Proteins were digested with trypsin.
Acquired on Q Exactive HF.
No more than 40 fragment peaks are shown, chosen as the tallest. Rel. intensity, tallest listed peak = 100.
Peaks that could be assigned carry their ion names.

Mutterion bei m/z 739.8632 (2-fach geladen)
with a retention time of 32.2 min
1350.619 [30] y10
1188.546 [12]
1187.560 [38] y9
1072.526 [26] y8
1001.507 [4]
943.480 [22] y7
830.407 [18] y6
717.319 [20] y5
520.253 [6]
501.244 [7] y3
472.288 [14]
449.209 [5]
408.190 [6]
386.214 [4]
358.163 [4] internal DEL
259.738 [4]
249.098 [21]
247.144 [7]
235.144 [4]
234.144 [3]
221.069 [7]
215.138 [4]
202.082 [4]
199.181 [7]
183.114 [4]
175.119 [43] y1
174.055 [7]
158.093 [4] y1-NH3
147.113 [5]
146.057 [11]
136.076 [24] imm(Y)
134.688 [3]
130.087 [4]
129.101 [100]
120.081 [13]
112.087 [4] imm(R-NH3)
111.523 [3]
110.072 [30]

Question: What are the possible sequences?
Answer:
  KYDELLSEYYR | confident, 99%

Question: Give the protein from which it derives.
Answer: Formaldehyde:ferredoxin oxidoreductase (PF1203, Q8U1K3), residues 583 to 593; number of other genes with the same peptide: 1.

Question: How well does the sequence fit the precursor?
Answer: Theoretical m/z 739.8617; mass error +2.0 ppm.

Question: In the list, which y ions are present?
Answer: y1, y3, y5, y6, y7, y8, y9 and y10.